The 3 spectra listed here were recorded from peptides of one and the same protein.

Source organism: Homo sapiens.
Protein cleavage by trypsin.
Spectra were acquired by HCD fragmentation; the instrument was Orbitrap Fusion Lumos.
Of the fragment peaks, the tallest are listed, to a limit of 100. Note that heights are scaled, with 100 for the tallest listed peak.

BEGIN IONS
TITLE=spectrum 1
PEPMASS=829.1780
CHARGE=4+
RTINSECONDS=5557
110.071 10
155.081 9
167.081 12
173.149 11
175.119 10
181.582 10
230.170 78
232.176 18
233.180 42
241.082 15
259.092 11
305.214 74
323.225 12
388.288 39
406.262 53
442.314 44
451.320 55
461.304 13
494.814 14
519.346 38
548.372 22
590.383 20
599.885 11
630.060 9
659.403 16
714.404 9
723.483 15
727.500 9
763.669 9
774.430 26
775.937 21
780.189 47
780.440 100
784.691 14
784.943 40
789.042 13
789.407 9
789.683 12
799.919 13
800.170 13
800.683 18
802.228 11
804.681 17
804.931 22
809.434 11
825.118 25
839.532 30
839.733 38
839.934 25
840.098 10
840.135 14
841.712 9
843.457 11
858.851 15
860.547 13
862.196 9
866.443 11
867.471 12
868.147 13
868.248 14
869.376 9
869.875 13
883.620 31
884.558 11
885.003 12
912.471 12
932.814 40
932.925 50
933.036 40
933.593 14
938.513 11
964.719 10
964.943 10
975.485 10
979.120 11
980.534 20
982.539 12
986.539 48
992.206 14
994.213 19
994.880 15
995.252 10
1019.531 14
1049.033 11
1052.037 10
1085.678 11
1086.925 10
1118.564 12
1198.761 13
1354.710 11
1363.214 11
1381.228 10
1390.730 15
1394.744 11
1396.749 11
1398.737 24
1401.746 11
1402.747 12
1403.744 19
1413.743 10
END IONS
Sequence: [TMTpro]-TIAS[Phospho]DS[Phospho]EEEAGK[TMTpro]ELSDK[TMTpro]K[TMTpro] (confidence 0.99)
Fragment annotation:
  305.214 whole tag
  451.320 y1
  406.262 b1
  442.314 y2++
  519.346 b2
  883.620 y2
  774.430 b5-H3PO4
  804.931 precursor-H3PO4++++ isotope
  590.383 b3
  804.681 precursor-H3PO4++++
  659.403 b4-H3PO4
  1198.761 y5
  1085.678 y4
  599.885 y5++
  630.060 y9+++

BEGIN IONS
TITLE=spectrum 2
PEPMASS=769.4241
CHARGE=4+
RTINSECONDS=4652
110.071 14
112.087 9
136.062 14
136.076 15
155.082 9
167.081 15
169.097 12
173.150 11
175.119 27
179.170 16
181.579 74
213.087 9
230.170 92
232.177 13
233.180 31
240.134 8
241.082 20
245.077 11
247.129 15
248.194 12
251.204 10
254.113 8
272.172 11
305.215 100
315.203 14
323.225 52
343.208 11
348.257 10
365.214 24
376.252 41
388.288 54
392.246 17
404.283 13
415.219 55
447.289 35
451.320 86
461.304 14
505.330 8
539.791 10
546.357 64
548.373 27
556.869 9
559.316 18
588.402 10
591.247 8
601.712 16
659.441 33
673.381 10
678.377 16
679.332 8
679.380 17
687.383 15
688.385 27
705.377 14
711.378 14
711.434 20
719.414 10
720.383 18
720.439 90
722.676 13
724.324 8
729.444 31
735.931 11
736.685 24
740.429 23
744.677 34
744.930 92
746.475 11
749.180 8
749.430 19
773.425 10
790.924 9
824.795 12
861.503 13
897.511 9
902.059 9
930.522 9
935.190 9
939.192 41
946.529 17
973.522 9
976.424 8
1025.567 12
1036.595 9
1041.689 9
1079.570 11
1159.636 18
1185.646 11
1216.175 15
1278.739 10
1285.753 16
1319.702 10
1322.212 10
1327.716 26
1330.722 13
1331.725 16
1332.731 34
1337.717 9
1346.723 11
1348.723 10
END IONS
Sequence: [TMTpro]-AAVLSDS[Phospho]EDEEK[TMTpro]ASAK[TMTpro]K[TMTpro] (confidence 0.98)
Fragment annotation:
  305.215 whole tag
  744.930 precursor-H3PO4++++
  451.320 y1
  546.357 b3
  415.219 int VLSD
  376.252 b1
  447.289 b2
  659.441 b4
  1159.636 y13-H3PO4++
  601.712 y8+++
  1216.175 y14-H3PO4++
  861.503 b6
  1025.567 precursor+++
  746.475 b5
  348.257 a1
  930.522 b7-H3PO4
  556.869 y5++
  902.059 y8++
  1041.689 y4

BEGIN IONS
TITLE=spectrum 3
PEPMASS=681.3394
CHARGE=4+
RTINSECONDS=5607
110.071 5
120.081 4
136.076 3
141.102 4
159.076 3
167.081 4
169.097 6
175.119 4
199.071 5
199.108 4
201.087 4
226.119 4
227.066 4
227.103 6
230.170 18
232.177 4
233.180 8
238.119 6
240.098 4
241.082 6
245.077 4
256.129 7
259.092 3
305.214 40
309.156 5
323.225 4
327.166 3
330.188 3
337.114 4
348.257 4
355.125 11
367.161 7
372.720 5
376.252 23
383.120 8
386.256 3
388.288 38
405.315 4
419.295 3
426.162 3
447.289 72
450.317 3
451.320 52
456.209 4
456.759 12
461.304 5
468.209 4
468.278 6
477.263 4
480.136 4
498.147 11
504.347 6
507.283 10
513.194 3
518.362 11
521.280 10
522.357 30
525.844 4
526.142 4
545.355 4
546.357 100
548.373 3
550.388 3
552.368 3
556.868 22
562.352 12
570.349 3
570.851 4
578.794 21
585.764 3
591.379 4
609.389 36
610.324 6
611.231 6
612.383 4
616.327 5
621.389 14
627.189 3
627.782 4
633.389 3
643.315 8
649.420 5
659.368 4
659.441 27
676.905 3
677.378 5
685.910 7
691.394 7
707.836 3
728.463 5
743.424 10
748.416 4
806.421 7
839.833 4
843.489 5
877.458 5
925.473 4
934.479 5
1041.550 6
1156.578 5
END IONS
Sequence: [TMTpro]-AAVLS[Phospho]DS[Phospho]EDEEK[TMTpro]ASAK[TMTpro] (confidence 0.99)
Fragment annotation:
  546.357 b3
  447.289 b2
  451.320 y1
  305.214 whole tag
  609.389 y3
  522.357 y2
  659.441 b4
  376.252 b1
  556.868 y5++
  621.389 y6++
  562.352 int EK[TMTpro]
  518.362 a3
  743.424 y8++
  691.394 int EEK[TMTpro]
  685.910 y7++
  806.421 int DEEK[TMTpro]
  241.082 int EE-H2O
  504.347 y2-H2O
  843.489 b6-H3PO4
  728.463 b5-H3PO4
  245.077 int ED
  612.383 y6-H2O++
  591.379 y3-H2O
  348.257 a1
  227.066 int ED-H2O
  159.076 int AS
  633.389 int EK[TMTpro]A
  419.295 a2
  259.092 int EE
  676.905 y7-H2O++

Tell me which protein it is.
Protein IWS1 homolog (IWS1, Q96ST2).

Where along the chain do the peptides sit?
AAVLSDSEDEEKASAK (394-409), AAVLSDSEDEEKASAKK (394-410), TIASDSEEEAGKELSDKK (435-452).

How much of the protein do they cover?
Out of 819 residues, 35; that is 4%.